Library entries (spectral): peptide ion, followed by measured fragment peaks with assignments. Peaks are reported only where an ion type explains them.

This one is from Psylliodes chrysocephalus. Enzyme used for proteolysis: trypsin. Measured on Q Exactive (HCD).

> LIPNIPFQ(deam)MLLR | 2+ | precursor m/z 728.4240
120.081 73 immonium F
175.119 61 y1
199.181 340 a2
227.175 110 b2
325.187 463 int IPN
438.270 29 b4
453.250 104 y7++
509.794 40 y8++
532.324 34 y4
615.341 165 y10++
808.440 59 y6
905.493 999 y7
1018.577 92 y8
1132.615 74 y9
1229.673 269 y10
Conf.: 95%

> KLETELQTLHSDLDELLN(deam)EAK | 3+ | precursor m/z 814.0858
200.140 133 y2-H2O
201.123 134 y2-NH3
203.102 332 int ET-CO
218.150 552 y2
231.097 245 int ET
242.186 240 b2
243.134 167 int LE
329.182 160 y3-H2O
347.192 315 y3
353.219 145 b3-H2O
371.228 180 b3
462.219 891 y4
575.305 205 y5
597.333 345 b10++
640.848 126 b11++
692.833 394 y12++
698.361 263 b12++
754.897 140 b13++
800.396 125 y7-NH3
808.083 469 prec-H2O+++
808.413 999 prec-NH3+++
812.417 222 b14++
817.436 224 y7
842.457 140 b7
876.934 333 b15++
920.471 309 y16++
925.484 143 b8-H2O
932.451 190 y8
933.481 365 b16++
943.514 200 b8
984.991 154 y17++
990.016 225 b17++
1035.513 432 y18++
1045.539 198 y9
1047.527 178 b18++
1056.604 316 b9
1091.039 189 y19-H2O++
1091.525 138 y19-NH3++
1100.037 666 y19++
1147.562 137 b20++
1156.583 532 y20++
1160.573 240 y10
1247.601 626 y11
1384.668 314 y12
1497.732 124 y13
Conf.: 99%